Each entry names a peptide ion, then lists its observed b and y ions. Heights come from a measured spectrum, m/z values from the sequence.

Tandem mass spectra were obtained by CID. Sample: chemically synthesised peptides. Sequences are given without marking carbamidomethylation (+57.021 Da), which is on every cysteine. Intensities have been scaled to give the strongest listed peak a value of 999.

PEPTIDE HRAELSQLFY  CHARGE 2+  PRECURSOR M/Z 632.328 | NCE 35
541.791[999] = b9^2+
468.257[585] = b8^2+
935.506[231] = b8
411.714[159] = b7^2+
329.150[121] = y2
822.422[102] = b7
607.331[55] = b5
494.247[29] = b4
694.363[23] = b6
442.234[19] = y3
1082.574[18] = b9
294.167[17] = b2
570.292[9] = y4
347.685[9] = b6^2+
657.324[8] = y5
970.488[8] = y8
770.408[7] = y6
182.081[5] = y1
1126.589[5] = y9
365.204[4] = b3
304.169[3] = b5^2+
899.451[1] = y7

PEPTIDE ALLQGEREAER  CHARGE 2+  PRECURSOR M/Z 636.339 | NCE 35
1097.559[999] = b10
897.479[473] = b8
375.199[409] = y3
504.241[251] = y4
544.278[221] = y9^2+
660.342[211] = y5
768.436[168] = b7
330.675[162] = y5^2+
968.516[143] = b9
487.736[113] = y8^2+
600.820[93] = y10^2+
298.213[87] = b3
423.707[64] = y7^2+
846.406[56] = y7
304.162[50] = y2
185.128[50] = b2
449.243[46] = b8^2+
612.335[43] = b6
484.762[31] = b9^2+
974.465[26] = y8
549.283[22] = b10^2+
426.271[20] = b4
483.293[19] = b5
395.196[13] = y6^2+
1087.549[13] = y9
789.385[11] = y6
384.722[6] = b7^2+
1200.633[1] = y10
175.119[1] = y1

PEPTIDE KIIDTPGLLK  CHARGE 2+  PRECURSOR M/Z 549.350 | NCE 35
969.598[999] = y9
856.514[706] = y8
951.587[319] = b9
628.403[305] = y6
743.430[243] = y7
470.297[185] = b4
838.503[153] = b8
527.355[136] = y5
242.186[63] = b2
260.197[49] = y2
355.270[41] = b3
571.345[21] = b5
485.303[20] = y9^2+
725.419[19] = b7
430.302[12] = y4
476.297[11] = b9^2+
419.755[8] = b8^2+
428.761[5] = y8^2+
373.281[5] = y3
363.213[2] = b7^2+
372.219[1] = y7^2+
314.705[1] = y6^2+
668.398[1] = b6
264.181[1] = y5^2+

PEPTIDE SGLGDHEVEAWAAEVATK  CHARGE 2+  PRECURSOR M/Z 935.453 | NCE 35
1174.610[999] = y11
1075.542[968] = y10
720.859[768] = y13^2+
795.363[661] = b8
995.443[624] = b10
696.295[621] = b7
1181.522[587] = b11
875.462[563] = y8
1303.653[551] = y12
689.383[528] = y7
946.499[434] = y9
806.884[421] = y15^2+
1252.559[410] = b12
1452.639[409] = b14
863.426[368] = y16^2+
618.346[334] = y6
418.266[289] = y4
626.783[287] = b12^2+
1323.596[286] = b13
567.252[283] = b6
1551.707[278] = b15
662.302[245] = b13^2+
726.823[197] = b14^2+
862.400[196] = b17^2+
1440.712[181] = y13
547.309[179] = y5
1622.745[174] = b16
319.198[166] = y3
776.357[161] = b15^2+
924.406[151] = b9
778.373[138] = y14^2+
891.936[96] = y17^2+
591.265[53] = b11^2+
538.275[49] = y10^2+
811.876[47] = b16^2+
430.193[45] = b5
1723.792[34] = b17
1612.760[26] = y15
1555.739[26] = y14
1725.844[26] = y16
652.330[25] = y12^2+
498.225[17] = b10^2+
315.166[11] = b4